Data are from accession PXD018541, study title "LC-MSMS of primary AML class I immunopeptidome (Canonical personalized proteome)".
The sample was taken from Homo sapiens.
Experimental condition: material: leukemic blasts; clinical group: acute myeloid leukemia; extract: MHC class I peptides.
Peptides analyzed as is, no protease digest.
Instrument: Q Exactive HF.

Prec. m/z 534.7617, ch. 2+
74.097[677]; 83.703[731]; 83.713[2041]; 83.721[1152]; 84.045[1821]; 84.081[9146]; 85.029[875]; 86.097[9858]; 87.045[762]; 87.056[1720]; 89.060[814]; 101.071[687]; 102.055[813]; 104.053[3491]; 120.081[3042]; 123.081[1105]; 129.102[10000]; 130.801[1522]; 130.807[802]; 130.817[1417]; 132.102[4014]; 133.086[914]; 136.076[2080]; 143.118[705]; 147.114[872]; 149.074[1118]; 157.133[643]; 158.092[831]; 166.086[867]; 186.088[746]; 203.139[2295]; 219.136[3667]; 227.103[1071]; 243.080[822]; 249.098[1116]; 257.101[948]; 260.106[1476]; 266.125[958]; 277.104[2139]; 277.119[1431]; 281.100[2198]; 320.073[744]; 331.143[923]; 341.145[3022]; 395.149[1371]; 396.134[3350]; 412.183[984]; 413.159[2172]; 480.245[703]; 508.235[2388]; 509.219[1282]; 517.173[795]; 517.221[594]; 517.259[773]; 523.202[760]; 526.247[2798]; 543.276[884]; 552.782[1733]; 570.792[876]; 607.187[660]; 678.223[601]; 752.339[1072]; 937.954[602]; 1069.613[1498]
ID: QHM[Oxidation]IPENAL
Reliability: very high
Theoretical neutral mass: 1067.5070 Da
Precursor error: +1.7 ppm
Intensity explained: 40%
Cleavages seen: 6 of 8
Source protein: Nuclear receptor-binding protein (NRBP1, Q9UHY1)
Species: Homo sapiens
Observed mass: 1067.509 Da
What each peak is: 86.097 Imm-L/I, 132.102 y1, 104.053 Imm-M, 396.134 b3-NH3, 341.145 internal-PEN, 526.247 b4, 508.235 b4-H2O, 203.139 y2, 413.159 b3, 84.045 Imm-E-H2O, 87.056 Imm-N, 395.149 b3-H2O, 509.219 b4-NH3, 249.098 b2-NH3, 752.339 b6, 412.183 internal-PENA, 266.125 b2, 543.276 y5, 102.055 Imm-E, 101.071 a1